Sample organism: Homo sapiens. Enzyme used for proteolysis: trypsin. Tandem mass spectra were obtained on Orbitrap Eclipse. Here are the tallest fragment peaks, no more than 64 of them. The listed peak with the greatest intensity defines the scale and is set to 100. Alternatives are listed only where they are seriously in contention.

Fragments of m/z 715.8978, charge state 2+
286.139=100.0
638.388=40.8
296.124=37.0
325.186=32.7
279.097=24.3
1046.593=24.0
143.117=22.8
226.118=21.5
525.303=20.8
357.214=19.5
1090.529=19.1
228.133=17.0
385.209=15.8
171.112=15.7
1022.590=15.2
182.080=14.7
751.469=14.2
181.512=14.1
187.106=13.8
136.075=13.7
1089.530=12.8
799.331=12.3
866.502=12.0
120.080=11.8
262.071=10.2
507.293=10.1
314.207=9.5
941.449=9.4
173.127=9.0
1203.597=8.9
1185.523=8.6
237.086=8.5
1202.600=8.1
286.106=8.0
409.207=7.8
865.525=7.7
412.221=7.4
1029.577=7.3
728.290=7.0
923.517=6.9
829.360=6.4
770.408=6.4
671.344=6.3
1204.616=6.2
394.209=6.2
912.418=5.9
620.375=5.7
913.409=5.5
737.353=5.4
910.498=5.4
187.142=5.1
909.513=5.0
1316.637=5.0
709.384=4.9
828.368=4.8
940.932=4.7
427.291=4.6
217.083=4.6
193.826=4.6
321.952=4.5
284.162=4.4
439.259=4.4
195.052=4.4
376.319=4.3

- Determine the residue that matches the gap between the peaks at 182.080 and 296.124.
  A difference of 114.044 is observed; it matches asparagine (N), residue mass 114.043.

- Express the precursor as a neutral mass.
  From (m/z − 1.00728) × 2 we get 1429.781 Da.

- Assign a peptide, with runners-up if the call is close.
  1) GLDVPQVSLIINY | 99%

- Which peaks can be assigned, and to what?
  immonium Y (136.075), a2 (143.117), b2 (171.112), y1 (182.080), y2-NH3 (279.097), b3 (286.139), y2 (296.124), internal-SLI (314.207), internal-VPQ (325.186), a4 (357.214), b4 (385.209), y3 (409.207), internal-PQVS (412.221), internal-SLII (427.291), internal-PQVSL (525.303), internal-PQVSLI (638.388), b7 (709.384), b9 (909.513), b10 (1022.590), y9-NH3 (1029.577), y9 (1046.593)

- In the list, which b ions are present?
  b2, b3, b4, b7, b9 and b10.

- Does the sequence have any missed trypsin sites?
  None.